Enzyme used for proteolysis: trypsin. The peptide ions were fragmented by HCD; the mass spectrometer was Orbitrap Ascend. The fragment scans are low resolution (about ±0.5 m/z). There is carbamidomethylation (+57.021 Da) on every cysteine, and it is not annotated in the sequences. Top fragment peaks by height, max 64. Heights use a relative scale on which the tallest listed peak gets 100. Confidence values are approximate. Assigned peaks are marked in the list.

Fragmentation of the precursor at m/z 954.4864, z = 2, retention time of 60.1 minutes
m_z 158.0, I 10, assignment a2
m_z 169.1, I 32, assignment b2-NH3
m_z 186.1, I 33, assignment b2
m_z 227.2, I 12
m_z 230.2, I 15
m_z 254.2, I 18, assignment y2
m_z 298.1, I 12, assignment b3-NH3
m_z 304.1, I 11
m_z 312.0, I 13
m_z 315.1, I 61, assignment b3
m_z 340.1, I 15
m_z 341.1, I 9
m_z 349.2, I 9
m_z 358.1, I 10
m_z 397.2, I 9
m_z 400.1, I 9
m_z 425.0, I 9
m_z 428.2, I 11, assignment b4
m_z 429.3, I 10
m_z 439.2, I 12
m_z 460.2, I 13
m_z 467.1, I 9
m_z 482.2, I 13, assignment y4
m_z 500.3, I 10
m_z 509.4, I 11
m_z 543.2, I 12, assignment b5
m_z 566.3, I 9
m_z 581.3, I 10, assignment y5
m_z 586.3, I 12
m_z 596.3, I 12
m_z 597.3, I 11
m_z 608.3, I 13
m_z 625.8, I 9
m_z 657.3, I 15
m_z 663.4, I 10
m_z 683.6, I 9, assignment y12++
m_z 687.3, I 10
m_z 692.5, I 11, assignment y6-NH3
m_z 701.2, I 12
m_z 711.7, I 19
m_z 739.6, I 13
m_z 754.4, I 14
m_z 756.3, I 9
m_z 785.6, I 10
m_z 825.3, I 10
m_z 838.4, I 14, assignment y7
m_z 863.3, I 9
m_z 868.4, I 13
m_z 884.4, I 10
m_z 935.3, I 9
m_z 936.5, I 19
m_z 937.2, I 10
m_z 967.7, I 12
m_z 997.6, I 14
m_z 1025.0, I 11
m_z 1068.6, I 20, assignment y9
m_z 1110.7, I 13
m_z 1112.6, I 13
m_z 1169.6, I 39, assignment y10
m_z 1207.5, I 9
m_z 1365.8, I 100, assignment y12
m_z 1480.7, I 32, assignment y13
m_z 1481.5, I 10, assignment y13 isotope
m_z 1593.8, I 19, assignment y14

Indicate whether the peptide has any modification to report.
Yes, this peptide carries a heavy SILAC label on K17.

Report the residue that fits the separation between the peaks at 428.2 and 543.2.
A gap of 115.0 fits aspartate (D), residue mass 115.0.

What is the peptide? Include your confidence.
NAELDPVTTEEQVLDVK[+8.0142]
Confidence: very high
Other candidates: n/a

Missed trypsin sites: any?
The peptide contains none.